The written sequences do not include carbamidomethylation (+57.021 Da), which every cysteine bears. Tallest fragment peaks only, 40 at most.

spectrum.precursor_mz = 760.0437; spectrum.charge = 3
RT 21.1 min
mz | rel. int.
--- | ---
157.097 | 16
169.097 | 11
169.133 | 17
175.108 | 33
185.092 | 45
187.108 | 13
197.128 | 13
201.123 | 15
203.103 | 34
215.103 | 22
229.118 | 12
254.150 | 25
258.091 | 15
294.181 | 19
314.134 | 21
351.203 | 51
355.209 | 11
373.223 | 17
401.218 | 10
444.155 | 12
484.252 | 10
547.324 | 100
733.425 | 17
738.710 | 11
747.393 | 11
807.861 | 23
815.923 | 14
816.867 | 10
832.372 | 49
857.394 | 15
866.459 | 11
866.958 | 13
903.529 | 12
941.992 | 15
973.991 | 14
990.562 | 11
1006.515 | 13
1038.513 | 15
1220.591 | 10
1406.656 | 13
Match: TTESQTHREM[Oxidation]ASGLSVPVGFK
Confidence: 99%
Modifications: oxidation on M10 | Calculated monoisotopic mass: 2277.1059 Da | Mass error: +1.5 ppm | Explained intensity: 76% | Bond coverage: 11 of 20 | Protein match: Phospho-2-dehydro-3-deoxyheptonate aldolase (aroF, B6EGC3) | Protein's organism: Aliivibrio salmonicida | Stretches of unproven order: S4-T6, R8-A11, G13-L14, P17-V18, F20-K21
Explained peaks: 547.324 -> y5 | 351.203 -> y3 | 185.092 -> b2-H2O | 203.103 -> b2 | 175.108 -> a2 | 254.150 -> PVG internal | 807.861 -> b15-H2O++ | 314.134 -> b3-H2O | 294.181 -> y2 | 169.133 -> VP-CO internal | 733.425 -> y7 | 157.097 -> VG internal | 201.123 -> LS internal | 1038.513 -> y19++ | 857.394 -> b16-H2O++ | 941.992 -> y18-CH4SO++ | 973.991 -> y18++ | 815.923 -> y15++ | 197.128 -> VP internal | 1006.515 -> y19-CH4SO++ | 187.108 -> SV internal | 903.529 -> y9 | 738.710 -> prec-CH4SO+++ | 990.562 -> y10 | 747.393 -> y14++ | 169.097 -> SV-H2O internal | 401.218 -> PVGF internal | 816.867 -> b15++
Likely also present: VDLDGNPCGELEEEHVEHAK [z=3] - 215.103 -> b2 | 355.209 -> y3 | 484.252 -> y4 | 1220.591 -> y10 | 1406.656 -> y12

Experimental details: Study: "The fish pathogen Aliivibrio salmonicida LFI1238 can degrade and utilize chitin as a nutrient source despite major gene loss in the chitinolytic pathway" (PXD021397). The analysed material came from Aliivibrio salmonicida LFI1238. Proteolytic enzyme: trypsin. The spectra come from Q Exactive, and fragmentation was by HCD.